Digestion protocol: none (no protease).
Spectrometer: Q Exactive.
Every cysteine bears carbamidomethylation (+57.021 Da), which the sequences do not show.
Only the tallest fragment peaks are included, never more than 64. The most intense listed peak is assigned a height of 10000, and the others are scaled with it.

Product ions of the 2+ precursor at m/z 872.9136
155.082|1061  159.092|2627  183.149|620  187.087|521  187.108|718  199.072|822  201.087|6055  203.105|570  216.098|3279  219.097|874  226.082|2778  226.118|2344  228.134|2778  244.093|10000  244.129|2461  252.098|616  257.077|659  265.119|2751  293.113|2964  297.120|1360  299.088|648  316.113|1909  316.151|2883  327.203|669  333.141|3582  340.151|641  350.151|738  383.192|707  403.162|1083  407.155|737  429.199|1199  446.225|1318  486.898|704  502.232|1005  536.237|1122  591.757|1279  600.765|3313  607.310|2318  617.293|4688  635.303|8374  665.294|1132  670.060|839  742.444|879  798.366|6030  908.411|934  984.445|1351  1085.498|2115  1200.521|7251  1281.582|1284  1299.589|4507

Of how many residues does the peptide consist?
Its length is 14 residues.

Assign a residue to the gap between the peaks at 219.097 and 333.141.
The peaks are 114.044 apart, matching asparagine (N) with residue mass 114.043.

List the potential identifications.
YEDKVYWTDVINEA
Match probability: 90%

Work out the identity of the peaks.
159.092	immonium W
201.087	y2-H2O
216.098	NE-CO internal
219.097	y2
226.082	NE-H2O internal
228.134	IN internal
244.093	NE internal
244.129	DK internal
265.119	a2
293.113	b2
316.113	y3-NH3
316.151	TDV internal
327.203	VIN internal
333.141	y3
350.151	YW internal
403.162	WTD internal
429.199	y4-NH3
446.225	y4
502.232	WTDV internal
536.237	b4
591.757	b9-H2O 2+
600.765	b9 2+
607.310	a5
617.293	b5-H2O
635.303	b5
798.366	b6
984.445	b7
1085.498	b8
1200.521	b9
1281.582	b10-H2O
1299.589	b10

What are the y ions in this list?
y2, y3 and y4.

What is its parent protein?
Low-density lipoprotein receptor (Ldlr, P35951, Mus musculus), residues 614 to 627.

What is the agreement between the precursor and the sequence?
The mass error is +7.7 ppm, as the calculated m/z is 872.9069.

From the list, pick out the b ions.
b2, b4, b5, b6, b7, b8, b9 and b10.